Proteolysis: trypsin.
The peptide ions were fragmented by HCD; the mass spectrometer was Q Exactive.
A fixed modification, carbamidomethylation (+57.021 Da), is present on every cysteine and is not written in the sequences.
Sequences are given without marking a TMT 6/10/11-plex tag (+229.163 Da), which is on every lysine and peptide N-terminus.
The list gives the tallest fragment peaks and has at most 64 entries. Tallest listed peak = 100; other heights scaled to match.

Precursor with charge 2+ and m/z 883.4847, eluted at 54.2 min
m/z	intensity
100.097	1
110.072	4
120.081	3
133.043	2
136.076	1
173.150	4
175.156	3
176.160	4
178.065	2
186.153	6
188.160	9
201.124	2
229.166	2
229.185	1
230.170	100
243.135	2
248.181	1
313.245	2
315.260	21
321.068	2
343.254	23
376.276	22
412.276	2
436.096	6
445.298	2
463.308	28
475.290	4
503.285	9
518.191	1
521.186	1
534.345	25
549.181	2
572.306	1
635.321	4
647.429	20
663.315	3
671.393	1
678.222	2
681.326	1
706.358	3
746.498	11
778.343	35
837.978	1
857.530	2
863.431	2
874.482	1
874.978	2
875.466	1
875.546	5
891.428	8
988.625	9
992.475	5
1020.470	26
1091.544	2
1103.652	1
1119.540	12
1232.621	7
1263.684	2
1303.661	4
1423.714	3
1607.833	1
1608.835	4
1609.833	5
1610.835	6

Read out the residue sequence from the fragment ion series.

Precursor record: m/z 883.4847 | charge 2+ | neutral mass 1764.955 Da.

Starting from water plus a proton (19.018), the y series reads from the C-terminus:
y1 376.276: +357.258 = K(+229.16)
y2 463.308: +87.032 = S
y3 534.345: +71.037 = A
y4 647.429: +113.084 = L/I
y5 746.498: +99.069 = V
y6 875.546: +129.048 = E
y7 988.625: +113.079 = L/I
y8 1103.652: +115.027 = D
y9 1263.684: +160.032 = C(+57.02)
y10 1423.714: +160.030 = C(+57.02)
End of the y ladder to MH+: 342.25 = L/I with the terminal +229.16

Series: b; read from: N-terminus; start: a proton (1.007):
b1 343.254: +342.247 = L/I with the terminal +229.16
b2 503.285: +160.031 = C(+57.02)
b3 663.315: +160.030 = C(+57.02)
b4 778.343: +115.028 = D
b5 891.428: +113.085 = L/I
b6 1020.470: +129.042 = E
b7 1119.540: +99.070 = V
b8 1232.621: +113.081 = L/I
b9 1303.661: +71.040 = A
From the last b ion to the whole peptide (MH+, less water): 444.29 = a mass that would fit K(+229.16) + S

The peptide ICCDLEVLASK is the match, with a theoretical mass of 1764.952 Da. Caveat: nothing in these steps tells L from I.

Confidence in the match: secure
Labelled peaks: 133.043 (Imm-C(cam)), 230.170 (cleaved tag), 243.135 (int. LE), 315.260 (a1), 321.068 (int. CC), 343.254 (b1), 376.276 (y1), 436.096 (int. CCD), 445.298 (y2-H2O), 463.308 (y2), 475.290 (a2), 503.285 (b2), 518.191 (int. CDLE), 534.345 (y3), 549.181 (int. CCDL), 635.321 (a3), 647.429 (y4), 663.315 (b3), 746.498 (y5), 778.343 (b4), 857.530 (y6-H2O), 863.431 (a5), 874.482 (prec-H2O^2+), 874.978 (prec-NH3^2+), 875.546 (y6), 891.428 (b5), 988.625 (y7), 992.475 (a6), 1020.470 (b6), 1091.544 (a7), 1103.652 (y8), 1119.540 (b7), 1232.621 (b8), 1263.684 (y9), 1303.661 (b9), 1423.714 (y10)